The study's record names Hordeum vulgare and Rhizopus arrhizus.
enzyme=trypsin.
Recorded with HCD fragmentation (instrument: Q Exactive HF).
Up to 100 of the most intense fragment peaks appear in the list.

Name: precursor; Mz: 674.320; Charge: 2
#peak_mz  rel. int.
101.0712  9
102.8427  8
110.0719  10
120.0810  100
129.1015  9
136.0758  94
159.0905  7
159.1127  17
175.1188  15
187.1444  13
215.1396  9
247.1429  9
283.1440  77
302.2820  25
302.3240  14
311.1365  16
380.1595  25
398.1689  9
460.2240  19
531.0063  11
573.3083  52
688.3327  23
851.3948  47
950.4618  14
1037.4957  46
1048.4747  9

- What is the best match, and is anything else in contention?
  1. FYSVYDLGNNR	secure, 99%

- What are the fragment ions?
  imm F at 120.08, imm Y at 136.08, y1+ at 175.12, a2+ at 283.14, b2+ at 311.14, b3-H2O+ at 380.16, b3+ at 398.17, y4+ at 460.22, y5+ at 573.31, y6+ at 688.33, y7+ at 851.39, y8+ at 950.46, y9+ at 1037.50

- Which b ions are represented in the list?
  b2 and b3.